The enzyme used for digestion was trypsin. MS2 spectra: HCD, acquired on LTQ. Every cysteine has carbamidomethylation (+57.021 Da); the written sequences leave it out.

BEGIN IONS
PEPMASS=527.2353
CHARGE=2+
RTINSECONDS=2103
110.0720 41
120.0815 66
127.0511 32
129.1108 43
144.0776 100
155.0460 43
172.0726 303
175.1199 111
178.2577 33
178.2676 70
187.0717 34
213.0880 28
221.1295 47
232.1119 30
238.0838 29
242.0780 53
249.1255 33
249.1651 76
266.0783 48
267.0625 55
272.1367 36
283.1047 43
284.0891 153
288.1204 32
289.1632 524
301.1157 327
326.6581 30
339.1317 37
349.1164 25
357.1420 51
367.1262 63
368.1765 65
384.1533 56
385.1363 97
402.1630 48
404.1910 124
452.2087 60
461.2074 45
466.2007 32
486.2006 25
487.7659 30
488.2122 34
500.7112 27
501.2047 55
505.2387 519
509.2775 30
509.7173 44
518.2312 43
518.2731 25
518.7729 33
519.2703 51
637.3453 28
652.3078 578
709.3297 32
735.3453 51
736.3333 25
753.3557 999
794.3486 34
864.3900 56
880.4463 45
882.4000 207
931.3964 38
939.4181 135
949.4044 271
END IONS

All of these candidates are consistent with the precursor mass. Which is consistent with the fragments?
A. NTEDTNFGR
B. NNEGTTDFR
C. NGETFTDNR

Option C, NGETFTDNR. Matching the b and y ions to the spectrum gives 3 for A, 2 for B and 12 for C.

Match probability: 99%
Peak labels: 175.1199: y1, 289.1632: y2, 404.1910: y3, 505.2387: y4, 652.3078: y5, 326.6581: y5 2+, 753.3557: y6, 882.4000: y7, 939.4181: y8, 172.0726: b2, 301.1157: b3, 402.1630: b4, 272.1367: y2-NH3, 488.2122: y4-NH3, 735.3453: y6-H2O, 736.3333: y6-NH3, 368.1765: y6-H2O 2+, 864.3900: y7-H2O, 461.2074: y8-H2O 2+, 155.0460: b2-NH3, 283.1047: b3-H2O, 284.0891: b3-NH3, 384.1533: b4-H2O, 385.1363: b4-NH3, 144.0776: a2, 518.2312: precursor-H2O 2+, 187.0717: int GE, 221.1295: int TF-CO, 249.1255: int TF, 288.1204: int GET, 120.0815: F immonium